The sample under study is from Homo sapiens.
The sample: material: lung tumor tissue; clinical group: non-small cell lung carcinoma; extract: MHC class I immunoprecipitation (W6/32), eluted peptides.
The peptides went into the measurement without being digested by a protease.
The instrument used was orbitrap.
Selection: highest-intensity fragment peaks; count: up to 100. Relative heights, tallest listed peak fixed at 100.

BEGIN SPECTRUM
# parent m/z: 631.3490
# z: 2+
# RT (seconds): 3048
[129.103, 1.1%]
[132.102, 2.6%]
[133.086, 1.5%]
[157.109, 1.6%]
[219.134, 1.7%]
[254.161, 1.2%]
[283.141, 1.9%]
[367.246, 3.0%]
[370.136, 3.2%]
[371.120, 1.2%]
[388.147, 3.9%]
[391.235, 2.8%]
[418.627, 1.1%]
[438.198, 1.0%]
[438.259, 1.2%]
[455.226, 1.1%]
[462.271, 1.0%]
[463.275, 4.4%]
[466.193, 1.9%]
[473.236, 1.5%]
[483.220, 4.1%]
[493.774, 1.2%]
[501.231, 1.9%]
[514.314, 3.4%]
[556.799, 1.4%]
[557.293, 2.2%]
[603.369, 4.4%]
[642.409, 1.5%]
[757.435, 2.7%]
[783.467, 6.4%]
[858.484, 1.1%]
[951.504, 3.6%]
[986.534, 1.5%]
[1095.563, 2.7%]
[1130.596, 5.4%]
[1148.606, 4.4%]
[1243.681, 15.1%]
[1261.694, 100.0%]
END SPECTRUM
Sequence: RPIFKDTQGSL
Assignment confidence: high, 90%
Elemental formula: C56H92N16O17
Calculated monoisotopic mass: 1260.6826 Da
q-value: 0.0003
From protein: Dedicator of cytokinesis protein 11 (DOCK11, Q5JSL3)
Position in protein: 532-542
Species: Homo sapiens
Residues the ladder does not order: R1-P2
Fragment ions: y1 (132.102), y2 (219.134), b2 (254.161), b3 (367.246), b4 (514.314), b5 (642.409), b6 (757.435), b7 (858.484), b8 (986.534), b8++ (493.774), b10 (1130.596), b10-H2O++ (556.799), b10-NH3++ (557.293), p (1261.694)